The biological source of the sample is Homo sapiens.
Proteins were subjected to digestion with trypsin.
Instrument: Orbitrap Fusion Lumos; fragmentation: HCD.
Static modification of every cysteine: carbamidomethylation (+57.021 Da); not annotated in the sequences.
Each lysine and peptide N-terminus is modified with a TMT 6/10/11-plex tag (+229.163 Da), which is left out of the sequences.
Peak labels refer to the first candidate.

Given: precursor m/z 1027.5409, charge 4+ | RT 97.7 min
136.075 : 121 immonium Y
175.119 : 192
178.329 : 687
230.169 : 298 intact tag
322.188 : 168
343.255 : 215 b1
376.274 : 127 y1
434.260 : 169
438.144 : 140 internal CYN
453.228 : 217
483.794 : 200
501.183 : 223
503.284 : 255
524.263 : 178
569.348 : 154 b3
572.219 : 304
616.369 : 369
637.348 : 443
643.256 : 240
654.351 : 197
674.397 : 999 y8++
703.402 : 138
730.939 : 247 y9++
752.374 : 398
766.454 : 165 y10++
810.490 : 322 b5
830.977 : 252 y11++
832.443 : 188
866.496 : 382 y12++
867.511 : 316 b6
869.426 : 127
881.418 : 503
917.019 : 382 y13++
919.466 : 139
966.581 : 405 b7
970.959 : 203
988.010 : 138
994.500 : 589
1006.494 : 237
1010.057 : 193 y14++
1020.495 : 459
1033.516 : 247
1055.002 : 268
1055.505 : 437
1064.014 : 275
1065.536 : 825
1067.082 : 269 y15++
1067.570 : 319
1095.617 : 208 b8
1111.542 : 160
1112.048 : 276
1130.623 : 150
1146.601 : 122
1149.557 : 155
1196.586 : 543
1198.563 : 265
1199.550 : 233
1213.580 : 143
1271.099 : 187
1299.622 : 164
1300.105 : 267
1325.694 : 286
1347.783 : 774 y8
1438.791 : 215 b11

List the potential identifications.
LPELQGVETELCYNVNWTAEALPSAEETKK
Confidence in the match: very high

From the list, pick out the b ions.
b1, b3, b5, b6, b7, b8 and b11.

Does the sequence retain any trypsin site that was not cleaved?
It contains 1, located after K29.

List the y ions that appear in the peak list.
y1, y8, y9, y10, y11, y12, y13, y14 and y15.

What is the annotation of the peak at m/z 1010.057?
Assignment for m/z 1010.057: y14++, i.e. the last 14 residues (WTAEALPSAEETKK), charge 2+.